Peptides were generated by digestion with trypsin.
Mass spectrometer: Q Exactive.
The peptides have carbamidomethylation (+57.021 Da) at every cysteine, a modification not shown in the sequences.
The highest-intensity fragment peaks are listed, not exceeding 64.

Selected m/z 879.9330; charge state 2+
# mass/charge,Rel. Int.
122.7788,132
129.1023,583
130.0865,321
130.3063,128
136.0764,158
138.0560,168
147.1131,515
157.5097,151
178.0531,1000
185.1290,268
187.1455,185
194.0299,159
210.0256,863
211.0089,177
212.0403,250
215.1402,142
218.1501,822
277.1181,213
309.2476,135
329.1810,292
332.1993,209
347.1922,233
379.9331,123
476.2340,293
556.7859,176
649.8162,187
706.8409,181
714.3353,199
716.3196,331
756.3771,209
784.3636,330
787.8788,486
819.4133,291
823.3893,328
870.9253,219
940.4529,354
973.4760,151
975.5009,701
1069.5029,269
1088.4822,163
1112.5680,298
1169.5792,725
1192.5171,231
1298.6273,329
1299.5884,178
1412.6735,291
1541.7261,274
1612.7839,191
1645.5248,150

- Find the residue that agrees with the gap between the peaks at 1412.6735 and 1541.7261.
  Gap of 129.0526 observed, consistent with residue mass 129.0426 for glutamate (E).

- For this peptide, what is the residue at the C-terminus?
  Lysine, i.e. K.

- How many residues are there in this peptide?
  The peptide is 16 residues long.

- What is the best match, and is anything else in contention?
  - LAFEEGHGVETLEEAK | 0.99

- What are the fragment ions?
  147.1131: y1
218.1501: y2
347.1922: y3
476.2340: y4
819.4133: y7
975.5009: y9
1112.5680: y10
556.7859: y10^2
1169.5792: y11
1298.6273: y12
649.8162: y12^2
714.3353: y13^2
787.8788: y14^2
823.3893: y15^2
185.1290: b2
332.1993: b3
784.3636: b7
940.4529: b9
1069.5029: b10
1412.6735: b13
706.8409: b13^2
1541.7261: b14
129.1023: y1-H2O
130.0865: y1-NH3
329.1810: y3-H2O
870.9253: parent-H2O^2
187.1455: TL-CO internal
215.1402: TL internal
277.1181: FE internal

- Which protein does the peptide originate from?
  CREG-like beta-barrel domain-containing protein (AXX17_At3g22590, A0A178VLY9), residues 369 to 384; the same sequence is also encoded elsewhere (other genes: 2).